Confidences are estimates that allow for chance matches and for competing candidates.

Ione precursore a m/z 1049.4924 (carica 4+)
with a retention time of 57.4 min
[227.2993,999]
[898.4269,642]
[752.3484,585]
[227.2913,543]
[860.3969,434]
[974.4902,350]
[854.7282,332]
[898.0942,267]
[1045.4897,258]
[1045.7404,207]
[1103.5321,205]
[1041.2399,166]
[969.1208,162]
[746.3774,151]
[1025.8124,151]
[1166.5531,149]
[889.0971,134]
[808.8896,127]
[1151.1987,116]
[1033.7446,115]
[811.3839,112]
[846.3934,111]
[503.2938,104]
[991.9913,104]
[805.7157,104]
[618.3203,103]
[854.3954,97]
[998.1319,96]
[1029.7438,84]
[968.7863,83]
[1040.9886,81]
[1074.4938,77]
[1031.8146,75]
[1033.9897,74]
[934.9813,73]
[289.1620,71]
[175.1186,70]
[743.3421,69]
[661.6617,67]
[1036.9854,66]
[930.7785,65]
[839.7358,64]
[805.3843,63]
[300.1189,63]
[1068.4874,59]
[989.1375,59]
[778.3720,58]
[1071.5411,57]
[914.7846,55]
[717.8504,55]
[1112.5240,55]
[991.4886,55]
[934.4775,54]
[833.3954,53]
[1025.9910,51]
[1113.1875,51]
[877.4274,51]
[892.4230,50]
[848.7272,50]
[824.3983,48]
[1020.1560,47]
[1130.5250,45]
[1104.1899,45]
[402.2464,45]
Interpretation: EQGLRDIASTPHELYRN(deam)DYATM(ox)LPDSTEIDQDTINR (uncertain)
Identified fragments:
m/z 175.1186: y1
m/z 289.1620: y2
m/z 402.2464: y3
m/z 503.2938: y4
m/z 618.3203: y5
m/z 746.3774: y6
m/z 974.4902: y8
m/z 1103.5321: y9
m/z 752.3484: y13^2
m/z 808.8896: y14^2
m/z 1071.5411: b10
m/z 717.8504: b13^2
m/z 991.4886: b17^2
m/z 1130.5250: b19^2
m/z 811.3839: b21^3
m/z 860.3969: b22^3
m/z 898.0942: b23^3
m/z 968.7863: b25^3
m/z 1074.4938: b28^3
m/z 743.3421: y13-H2O^2
m/z 300.1189: int PDS
m/z 898.4269: b23^3 isotope
m/z 969.1208: b25^3 isotope
m/z 991.9913: b17^2 isotope

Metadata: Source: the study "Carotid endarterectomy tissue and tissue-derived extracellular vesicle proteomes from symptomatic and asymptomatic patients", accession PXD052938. Sample from Homo sapiens. The digestion used trypsin. Acquisition: HCD on Orbitrap Exploris 480.